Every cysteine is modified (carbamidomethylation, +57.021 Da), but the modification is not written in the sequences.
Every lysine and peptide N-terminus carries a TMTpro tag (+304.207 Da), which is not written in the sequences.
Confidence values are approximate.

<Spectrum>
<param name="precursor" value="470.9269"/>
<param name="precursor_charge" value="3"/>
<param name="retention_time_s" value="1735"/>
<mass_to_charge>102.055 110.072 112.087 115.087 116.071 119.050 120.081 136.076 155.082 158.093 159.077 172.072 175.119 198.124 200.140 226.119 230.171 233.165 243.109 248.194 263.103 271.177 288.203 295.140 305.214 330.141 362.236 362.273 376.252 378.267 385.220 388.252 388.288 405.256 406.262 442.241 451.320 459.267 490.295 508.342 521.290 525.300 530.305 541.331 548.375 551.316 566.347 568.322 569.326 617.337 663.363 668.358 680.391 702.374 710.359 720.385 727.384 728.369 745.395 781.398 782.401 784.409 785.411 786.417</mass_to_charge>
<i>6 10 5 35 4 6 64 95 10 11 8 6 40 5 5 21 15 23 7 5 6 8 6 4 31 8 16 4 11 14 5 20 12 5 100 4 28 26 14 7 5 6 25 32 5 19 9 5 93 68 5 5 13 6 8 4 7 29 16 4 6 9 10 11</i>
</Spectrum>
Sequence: TYPQSAGNIR, probability 0.99
Mods: only the fixed ones
Calculated monoisotopic mass: 1409.7588 Da
Precursor mass error: +0.1 ppm
Cleavages seen: 8 of 9
Fragment matches: 112.087 = imm R-NH3, 136.076 = imm Y, 158.093 = y1-NH3, 159.077 = internal SA, 172.072 = internal GN, 175.119 = y1, 198.124 = internal PQ-CO, 226.119 = internal PQ, 243.109 = internal AGN, 271.177 = y2-NH3, 288.203 = y2, 305.214 = whole tag, 330.141 = internal SAGN, 378.267 = a1, 385.220 = y3-NH3, 406.262 = b1, 442.241 = y4-NH3, 459.267 = y4, 530.305 = y5, 541.331 = a2, 551.316 = b2-H2O, 569.326 = b2, 617.337 = y6, 727.384 = y7-H2O, 728.369 = y7-NH3, 745.395 = y7

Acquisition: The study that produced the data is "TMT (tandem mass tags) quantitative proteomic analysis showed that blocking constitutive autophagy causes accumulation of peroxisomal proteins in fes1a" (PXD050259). Taxon: Arabidopsis thaliana. Recorded for this sample: material: seedlings; medium: MS solid medium. Digested with trypsin. Acquisition details: instrument Q Exactive HF, fragmentation HCD.